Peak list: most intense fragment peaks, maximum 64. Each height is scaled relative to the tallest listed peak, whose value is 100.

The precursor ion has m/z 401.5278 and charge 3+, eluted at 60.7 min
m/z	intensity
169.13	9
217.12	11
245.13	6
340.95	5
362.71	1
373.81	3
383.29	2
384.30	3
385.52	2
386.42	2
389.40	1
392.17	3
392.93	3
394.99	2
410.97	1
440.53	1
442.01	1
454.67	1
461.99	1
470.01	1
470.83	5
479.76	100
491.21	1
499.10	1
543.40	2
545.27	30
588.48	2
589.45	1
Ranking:
1) LMYDHGMIGR(+10.01), 75%
Neutral mass: 1201.562 Da
Assignments: 169.13 y3-H2O²⁺ | 217.12 a2 | 245.13 b2 | 340.95 y6²⁺ | 470.83 y8-H2O²⁺ | 479.76 y8²⁺ | 545.27 y9²⁺

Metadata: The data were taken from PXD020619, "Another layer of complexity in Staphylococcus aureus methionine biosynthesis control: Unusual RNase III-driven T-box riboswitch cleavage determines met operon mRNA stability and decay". Organism(s): Staphylococcus aureus subsp. aureus str. Newman. The protease used was trypsin. Ion dissociation was performed by CID. Low-resolution MS/MS; allow 0.5 m/z on fragment masses.